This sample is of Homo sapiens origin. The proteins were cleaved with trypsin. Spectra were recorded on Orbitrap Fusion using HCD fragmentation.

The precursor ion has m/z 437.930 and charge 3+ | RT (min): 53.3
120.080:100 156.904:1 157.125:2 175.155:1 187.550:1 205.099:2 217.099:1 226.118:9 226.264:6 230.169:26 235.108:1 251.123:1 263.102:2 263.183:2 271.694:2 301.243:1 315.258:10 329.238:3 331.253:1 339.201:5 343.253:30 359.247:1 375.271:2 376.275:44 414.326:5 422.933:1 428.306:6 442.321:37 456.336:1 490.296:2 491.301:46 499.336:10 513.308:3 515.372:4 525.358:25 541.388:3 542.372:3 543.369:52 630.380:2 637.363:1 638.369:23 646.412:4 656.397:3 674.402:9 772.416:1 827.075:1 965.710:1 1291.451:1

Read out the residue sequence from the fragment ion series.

The 3+ precursor ion, m/z 437.930, has neutral mass 1310.768 Da.

We read the y series from the C-terminus, starting from water plus a proton (19.018):
y1 376.275: +357.257 = K(+229.16)
y2 491.301: +115.026 = D
y3 638.369: +147.068 = F
From: last y ion; to: whole peptide (MH+); difference: 673.41 = a gap (residues unknown)

b series, N-terminal residue first, counted from a proton (1.007):
b1 343.253: +342.246 = L/I with the terminal +229.16
b2 442.321: +99.068 = V
b3 543.369: +101.048 = T
b4 674.402: +131.033 = M
From the last b ion to the whole peptide (MH+ - H2O): 619.36 = a gap (residues unknown)

The matched peptide is [TMT6plex]-LVTMFDK[TMT6plex], calculated mass 1310.767 Da. These steps cannot tell L from I.

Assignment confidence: 99%
Fragment assignments:
376.28,y1
491.30,y2
638.37,y3
343.25,b1
442.32,b2
543.37,b3
674.40,b4
359.25,y1-NH3
525.36,b3-H2O
656.40,b4-H2O
315.26,a1
414.33,a2
515.37,a3
646.41,a4
235.11,int FD-CO
263.10,int FD
120.08,Imm-F
230.17,intact tag